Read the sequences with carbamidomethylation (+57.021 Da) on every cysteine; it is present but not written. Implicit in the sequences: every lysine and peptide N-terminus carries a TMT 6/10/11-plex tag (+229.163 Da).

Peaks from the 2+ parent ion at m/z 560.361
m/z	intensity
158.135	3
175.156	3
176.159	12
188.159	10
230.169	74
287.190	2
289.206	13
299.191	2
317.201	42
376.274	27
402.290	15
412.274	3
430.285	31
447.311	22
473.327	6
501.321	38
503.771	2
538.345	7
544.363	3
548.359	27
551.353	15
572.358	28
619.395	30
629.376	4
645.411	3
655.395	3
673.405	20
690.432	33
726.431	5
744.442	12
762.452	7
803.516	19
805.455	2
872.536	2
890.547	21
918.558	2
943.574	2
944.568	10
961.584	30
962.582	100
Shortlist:
* SLAATAK: 0.99
Modified residues: only the fixed ones; Elemental formula: C44[13C]8H92N10[15N]2O14; Intensity explained: 68%; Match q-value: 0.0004; From protein: 60S ribosomal protein L7a (NEMVEDRAFT_v1g236492, A7RN14); Protein's organism: Nematostella vectensis; Neutral mass: 1118.707 Da
Fragment annotation:
| m/z | ion |
|---|---|
| 376.274 | y1 +K |
| 447.311 | y2 +A |
| 548.359 | y3 +T |
| 619.395 | y4 +A |
| 690.432 | y5 +A |
| 803.516 | y6 +L |
| 317.201 | b1 +S |
| 430.285 | b2 +L |
| 501.321 | b3 +A |
| 572.358 | b4 +A |
| 673.405 | b5 +T |
| 744.442 | b6 +A |
| 412.274 | b2-18 |
| 655.395 | b5-18 |
| 726.431 | b6-18 |
| 289.206 | a1 |
| 402.290 | a2 |
| 473.327 | a3 |
| 544.363 | a4 |
| 645.411 | a5 |
| 551.353 | precursor-18^2 |
| 230.169 | cleaved tag |

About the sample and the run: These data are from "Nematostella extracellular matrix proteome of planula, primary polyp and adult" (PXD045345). Species of origin: Nematostella vectensis. Sample conditions: material: decellularized mesoglea (extracellular matrix). Peptides were generated by digestion with trypsin. MS/MS acquired on Q Exactive.